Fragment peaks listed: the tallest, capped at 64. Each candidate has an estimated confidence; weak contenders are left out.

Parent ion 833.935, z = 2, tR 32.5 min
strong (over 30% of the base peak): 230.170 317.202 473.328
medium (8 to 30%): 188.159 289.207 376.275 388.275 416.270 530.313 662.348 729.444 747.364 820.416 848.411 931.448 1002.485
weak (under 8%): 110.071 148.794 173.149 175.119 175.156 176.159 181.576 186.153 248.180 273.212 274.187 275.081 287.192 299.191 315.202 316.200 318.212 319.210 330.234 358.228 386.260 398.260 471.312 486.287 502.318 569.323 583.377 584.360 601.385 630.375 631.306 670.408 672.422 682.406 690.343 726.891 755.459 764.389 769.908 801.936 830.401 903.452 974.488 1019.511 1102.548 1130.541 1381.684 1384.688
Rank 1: [+229.1629]-SVNC[+57.0215]GTM[+15.9949]AQPK[+229.1629]
Match probability: 0.99
Formula: C63[13C]8H121N17[15N]2O22S2
Calculated monoisotopic mass: 1665.8584 Da
Share of listed intensity explained: 70%
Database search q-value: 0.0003
Source protein: Septin-7 (Septin7, O55131)
Order not fixed by the main ion series: none
Matched peaks: [(230.170, "whole tag"), (275.081, "int NC[+57.0215]"), (289.207, "a1"), (317.202, "b1"), (376.275, "y1"), (388.275, "a2"), (398.260, "b2-H2O"), (416.270, "b2"), (473.328, "y2"), (502.318, "a3"), (530.313, "b3"), (583.377, "y3-H2O"), (584.360, "y3-NH3"), (601.385, "y3"), (662.348, "a4"), (672.422, "y4"), (690.343, "b4"), (747.364, "b5"), (755.459, "y5-CH4SO"), (801.936, "precursor-CH4SO^2"), (820.416, "a6"), (830.401, "b6-H2O"), (848.411, "b6"), (931.448, "b7-CH4SO"), (1002.485, "b8-CH4SO"), (1130.541, "b9-CH4SO")]

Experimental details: Organism(s): Mus musculus. Sample conditions: strain: C57BL/6J background; material: hippocampus; time: postnatal day 20; extract: total proteome (phospho-enrichment flow-through), high-pH reversed-phase fraction; tmt mix: 5 control and 5 Ndr1/2 double knockout hippocampi; fraction: high-pH fraction 4. The proteins underwent trypsin digestion. The spectra come from Orbitrap Eclipse, and fragmentation was by HCD.